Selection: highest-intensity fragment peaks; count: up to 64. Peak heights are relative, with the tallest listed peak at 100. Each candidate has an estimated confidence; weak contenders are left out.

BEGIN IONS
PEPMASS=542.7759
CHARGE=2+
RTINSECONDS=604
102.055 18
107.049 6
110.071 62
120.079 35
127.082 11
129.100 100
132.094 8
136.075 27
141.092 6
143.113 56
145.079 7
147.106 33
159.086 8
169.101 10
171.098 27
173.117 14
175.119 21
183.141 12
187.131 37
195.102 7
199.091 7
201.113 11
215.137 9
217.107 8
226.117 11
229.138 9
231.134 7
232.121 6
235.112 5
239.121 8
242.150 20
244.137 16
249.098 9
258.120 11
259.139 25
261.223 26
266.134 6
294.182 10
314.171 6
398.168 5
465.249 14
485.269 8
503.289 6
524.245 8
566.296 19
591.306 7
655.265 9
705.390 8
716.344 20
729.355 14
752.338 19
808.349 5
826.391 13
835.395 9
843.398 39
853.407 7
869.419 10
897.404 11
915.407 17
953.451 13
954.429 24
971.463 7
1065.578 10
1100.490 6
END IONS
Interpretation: LQNYTGNFK
Certainty: almost certain, 99%
Theoretical neutral mass: 1083.5349 Da
Matched intensity: 22%
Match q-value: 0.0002
Neutral mass: 1083.537 Da
Assignments:
imm(F)	120.079
imm(Y)	136.075
b2	242.150
y2	294.182
y4	465.249
y5	566.296
y6	729.355
y7	843.398
y8-H2O	953.451
y8-NH3	954.429
y8	971.463

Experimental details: Cleavage enzyme: trypsin.